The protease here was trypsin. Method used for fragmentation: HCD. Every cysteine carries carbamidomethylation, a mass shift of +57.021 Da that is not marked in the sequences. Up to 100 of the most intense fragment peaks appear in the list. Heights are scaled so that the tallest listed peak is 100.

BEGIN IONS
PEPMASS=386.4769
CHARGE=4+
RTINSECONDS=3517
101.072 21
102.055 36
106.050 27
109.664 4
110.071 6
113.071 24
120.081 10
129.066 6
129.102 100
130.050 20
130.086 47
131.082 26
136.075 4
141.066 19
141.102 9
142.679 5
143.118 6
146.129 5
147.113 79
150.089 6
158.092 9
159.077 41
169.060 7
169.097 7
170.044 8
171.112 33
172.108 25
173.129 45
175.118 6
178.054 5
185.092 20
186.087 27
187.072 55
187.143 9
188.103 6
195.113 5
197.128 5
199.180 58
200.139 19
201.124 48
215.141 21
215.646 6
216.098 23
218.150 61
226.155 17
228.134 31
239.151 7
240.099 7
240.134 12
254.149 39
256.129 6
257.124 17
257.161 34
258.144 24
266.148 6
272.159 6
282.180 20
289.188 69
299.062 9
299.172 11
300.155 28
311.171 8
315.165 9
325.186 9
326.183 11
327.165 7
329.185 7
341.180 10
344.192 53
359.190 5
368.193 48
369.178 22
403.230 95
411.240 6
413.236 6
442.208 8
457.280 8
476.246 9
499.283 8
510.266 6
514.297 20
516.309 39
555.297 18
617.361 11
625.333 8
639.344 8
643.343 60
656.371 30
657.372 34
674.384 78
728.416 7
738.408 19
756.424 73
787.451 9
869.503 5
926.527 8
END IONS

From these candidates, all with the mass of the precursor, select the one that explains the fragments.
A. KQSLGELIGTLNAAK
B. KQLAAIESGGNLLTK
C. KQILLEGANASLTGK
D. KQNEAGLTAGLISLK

A, i.e. KQSLGELIGTLNAAK. Match counts for b and y ions: 15 for A, 2 for B, 2 for C and 2 for D.

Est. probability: 99%
Identified fragments: 101.072 imm. Q, 102.055 imm. E, 120.081 b2-H2O++, 129.102 y1-H2O, 130.086 y1-NH3, 131.082 internal GT-CO, 141.066 internal GT-H2O, 143.118 internal LG-CO, 147.113 y1, 158.092 internal NA-CO, 159.077 internal GT, 169.060 internal GE-H2O, 171.112 internal LG, 186.087 internal NA, 187.072 internal GE, 187.143 internal TL-CO, 188.103 internal QS-CO, 197.128 internal TL-H2O, 200.139 y2-H2O, 201.124 y2-NH3, 215.141 internal TL, 216.098 internal QS, 218.150 y2, 228.134 internal LN, 239.151 b2-H2O, 240.134 b2-NH3, 257.124 internal NAA, 257.161 b2, 258.144 internal SLG, 272.159 y3-NH3, 289.188 y3, 299.172 internal LNA, 300.155 internal LGE, 326.183 b3-H2O, 327.165 b3-NH3, 329.185 y7-NH3++, 344.192 b3, 403.230 y4, 413.236 internal LGEL, 457.280 b4, 499.283 y5-NH3, 514.297 b5, 516.309 y5, 617.361 y6, 625.333 b6-H2O, 643.343 b6, 656.371 y7-H2O, 674.384 y7, 738.408 b7-H2O, 756.424 b7, 869.503 b8, 926.527 b9